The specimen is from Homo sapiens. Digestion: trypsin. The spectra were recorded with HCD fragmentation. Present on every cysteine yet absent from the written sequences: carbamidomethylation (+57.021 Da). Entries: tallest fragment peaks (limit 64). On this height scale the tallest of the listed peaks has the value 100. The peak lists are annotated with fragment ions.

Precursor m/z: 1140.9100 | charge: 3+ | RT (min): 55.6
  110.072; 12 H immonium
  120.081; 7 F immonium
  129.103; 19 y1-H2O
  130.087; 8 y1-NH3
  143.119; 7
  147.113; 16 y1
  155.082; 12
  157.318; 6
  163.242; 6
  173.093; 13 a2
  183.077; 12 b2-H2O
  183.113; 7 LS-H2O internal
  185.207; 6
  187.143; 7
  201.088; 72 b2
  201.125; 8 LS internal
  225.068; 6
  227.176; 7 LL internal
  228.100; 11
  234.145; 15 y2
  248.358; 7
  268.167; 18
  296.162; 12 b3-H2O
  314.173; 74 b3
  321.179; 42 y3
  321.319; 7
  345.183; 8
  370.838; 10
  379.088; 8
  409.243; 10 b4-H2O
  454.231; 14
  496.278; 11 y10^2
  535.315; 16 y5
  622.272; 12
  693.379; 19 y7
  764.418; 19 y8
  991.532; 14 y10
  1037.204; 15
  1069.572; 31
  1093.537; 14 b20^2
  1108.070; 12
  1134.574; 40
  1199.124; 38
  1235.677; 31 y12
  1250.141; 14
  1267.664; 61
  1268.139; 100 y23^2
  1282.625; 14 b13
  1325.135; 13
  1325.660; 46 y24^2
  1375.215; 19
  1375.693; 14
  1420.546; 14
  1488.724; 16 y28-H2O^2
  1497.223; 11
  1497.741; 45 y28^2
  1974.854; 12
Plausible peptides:
  EALLSSAVDHGSDEVKFRQ[Deamidated]DLMNIAGTTLSSK	likely
  EALLSSAVDHGSDEVKFRQDLMNIAGTTLSSK isolated at M+1	unlikely
Either deamidation, or the instrument picked a heavier isotope.
Precursor neutral mass: 3419.708 Da